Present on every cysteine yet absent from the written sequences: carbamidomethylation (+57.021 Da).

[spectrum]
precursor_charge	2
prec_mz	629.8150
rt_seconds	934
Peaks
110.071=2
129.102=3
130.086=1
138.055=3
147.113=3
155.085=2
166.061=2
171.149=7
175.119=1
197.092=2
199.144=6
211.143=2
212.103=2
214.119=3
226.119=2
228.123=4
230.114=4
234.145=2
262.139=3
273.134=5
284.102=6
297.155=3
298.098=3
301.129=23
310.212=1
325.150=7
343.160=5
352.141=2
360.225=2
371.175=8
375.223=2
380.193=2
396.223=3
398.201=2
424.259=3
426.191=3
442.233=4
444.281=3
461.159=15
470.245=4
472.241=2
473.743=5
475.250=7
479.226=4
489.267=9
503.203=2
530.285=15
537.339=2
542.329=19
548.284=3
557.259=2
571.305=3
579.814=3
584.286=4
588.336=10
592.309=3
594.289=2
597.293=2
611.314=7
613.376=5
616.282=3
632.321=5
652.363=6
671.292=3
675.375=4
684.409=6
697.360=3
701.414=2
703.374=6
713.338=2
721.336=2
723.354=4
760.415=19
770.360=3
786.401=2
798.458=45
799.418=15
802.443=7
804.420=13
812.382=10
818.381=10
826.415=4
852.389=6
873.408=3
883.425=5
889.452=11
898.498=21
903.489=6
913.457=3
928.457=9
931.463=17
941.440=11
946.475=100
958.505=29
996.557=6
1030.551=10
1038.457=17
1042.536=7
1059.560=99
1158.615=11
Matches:
1. YHCPIVNLDK, probability 0.99
Mods: only the fixed ones; Error: -1.7 ppm; Bonds covered: 9 of 9; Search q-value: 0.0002; Observed mass: 1257.615 Da
Marked peaks: y8 at 958.505 | b2 at 301.129 | b3 at 461.159 | y5 at 588.336 | y4 at 489.267 | internal CPI at 371.175 | internal PIVNLD at 652.363 | internal NLD at 343.160 | a2 at 273.134 | internal CPIV at 470.245 | y2 at 262.139 | y9^2+ at 548.284 | b6 at 770.360 | y1-18 at 129.102 | b5 at 671.292 | y1 at 147.113 | y5-17 at 571.305 | y4-17 at 472.241 | y6 at 701.414 | y3 at 375.223 | H immonium at 110.071 | internal PIVNL at 537.339 | y1-17 at 130.086 | internal PIV at 310.212

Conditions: Species sampled: Polytomella sp. SAG 198.80. Recorded for this sample: strain: SAG 198.80; material: cells; medium: HAP medium with acetate (1 gC/L); time: exponential growth phase. The peptides result from digestion with trypsin. Which instrument? Q Exactive HF.